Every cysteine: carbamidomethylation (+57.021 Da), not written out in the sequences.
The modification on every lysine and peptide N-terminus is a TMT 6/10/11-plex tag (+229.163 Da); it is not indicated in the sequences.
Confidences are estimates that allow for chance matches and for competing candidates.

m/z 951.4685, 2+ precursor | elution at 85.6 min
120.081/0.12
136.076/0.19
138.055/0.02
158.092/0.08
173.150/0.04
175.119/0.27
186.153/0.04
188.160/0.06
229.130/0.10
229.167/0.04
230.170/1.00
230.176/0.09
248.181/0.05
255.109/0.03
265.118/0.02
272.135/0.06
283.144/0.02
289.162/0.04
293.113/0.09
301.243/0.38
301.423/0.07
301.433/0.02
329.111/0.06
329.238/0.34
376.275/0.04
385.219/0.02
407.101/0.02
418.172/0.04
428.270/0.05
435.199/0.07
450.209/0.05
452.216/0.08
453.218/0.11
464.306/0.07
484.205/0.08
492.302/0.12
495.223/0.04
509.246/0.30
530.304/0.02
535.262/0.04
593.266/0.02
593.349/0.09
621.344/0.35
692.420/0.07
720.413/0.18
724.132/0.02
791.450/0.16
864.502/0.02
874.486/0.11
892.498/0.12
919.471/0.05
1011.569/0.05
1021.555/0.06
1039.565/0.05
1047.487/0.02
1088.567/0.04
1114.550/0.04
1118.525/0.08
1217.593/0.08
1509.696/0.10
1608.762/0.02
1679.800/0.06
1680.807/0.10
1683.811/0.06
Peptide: VYEVATFYTM[Oxidation]YNR
Certainty: 99%
PTMs: oxidation on M10
Chemical formula: C85[13C]4H129N18[15N]O25S
Calculated monoisotopic mass: 1900.9232 Da
Mass error: -0.4 ppm
Backbone bonds with an ion: 9 of 12
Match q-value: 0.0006
Protein match: NADH dehydrogenase [ubiquinone] flavoprotein 2, mitochondrial (Ndufv2, Q9D6J6)
Precursor neutral mass: 1900.922 Da
Order not shown by the fragments: Y8-Y11
Fragment annotation: 175.119 y1 | 289.162 y2 | 329.238 b1 | 492.302 b2 | 621.344 b3 | 720.413 b4 | 791.450 b5 | 892.498 b6 | 1039.565 b7 | 158.092 y1-NH3 | 272.135 y2-NH3 | 435.199 y3-NH3 | 535.262 y4-CH4SO | 1047.487 y8-CH4SO | 1118.525 y9-CH4SO | 1217.593 y10-CH4SO | 1509.696 y12-CH4SO | 874.486 b6-H2O | 1021.555 b7-H2O | 301.243 a1 | 464.306 a2 | 593.349 a3 | 692.420 a4 | 864.502 a6 | 1011.569 a7 | 919.471 prec-CH4SO++ | 265.118 internal YT | 293.113 internal YE | 120.081 imm(F) | 136.076 imm(Y) | 230.170 cleaved tag

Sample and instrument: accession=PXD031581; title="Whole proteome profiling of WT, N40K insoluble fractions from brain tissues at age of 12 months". Origin (species): Mus musculus. Insoluble proteome of hippocampus from 12-month-old wild-type and N40K transgenic mice (splicing-related Alzheimer's disease model) was profiled to find protein changes in insoluble fractions. Samples were TMT-multiplexed and fractionated by basic pH reverse-phase chromatography before LC-MS/MS. Conditions of this sample: run type: fraction series; material: hippocampus; time: 12 months of age; extract: RIPA-insoluble fraction (8 M urea, 2% SDS); tmt mix: wild type and N40K transgenic; fraction: 28. The proteins had been digested by trypsin. Instrument: Q Exactive HF (fragmentation by HCD).